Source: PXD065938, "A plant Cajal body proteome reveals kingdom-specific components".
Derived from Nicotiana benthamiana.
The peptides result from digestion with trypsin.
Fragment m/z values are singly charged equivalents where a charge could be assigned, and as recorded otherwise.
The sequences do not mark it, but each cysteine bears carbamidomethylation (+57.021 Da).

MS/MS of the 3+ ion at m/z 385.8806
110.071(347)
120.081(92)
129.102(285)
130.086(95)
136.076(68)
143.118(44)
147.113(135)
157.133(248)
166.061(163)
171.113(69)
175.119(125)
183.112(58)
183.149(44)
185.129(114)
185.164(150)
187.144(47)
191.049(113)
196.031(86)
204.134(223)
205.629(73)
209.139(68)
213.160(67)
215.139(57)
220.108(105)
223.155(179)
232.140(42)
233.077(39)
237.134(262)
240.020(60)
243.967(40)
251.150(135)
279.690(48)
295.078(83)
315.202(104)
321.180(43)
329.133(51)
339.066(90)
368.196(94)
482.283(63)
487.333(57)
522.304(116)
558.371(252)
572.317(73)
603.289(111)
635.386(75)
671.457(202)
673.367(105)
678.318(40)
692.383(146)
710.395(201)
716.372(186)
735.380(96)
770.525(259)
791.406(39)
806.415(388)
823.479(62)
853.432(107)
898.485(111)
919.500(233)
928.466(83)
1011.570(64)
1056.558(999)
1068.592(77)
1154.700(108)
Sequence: VHIAYRPDGK
Confidence in the match: secure, 99%
Alternative assignments: nothing close
Modifications: none; Calculated monoisotopic mass: 1154.6196 Da; Precursor mass error: +0.3 ppm; Share of listed intensity explained: 40%; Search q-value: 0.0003; Observed mass: 1154.620 Da
Peak labels: {"imm(H)": 110.07, "y1-H2O": 129.10, "y1-NH3": 130.09, "imm(Y)": 136.08, "y1": 147.11, "y2": 204.13, "a2": 209.14, "b2": 237.13, "y6^2+": 368.20, "y5": 572.32, "y6": 735.38, "y7": 806.42, "y8": 919.50, "y9": 1056.56}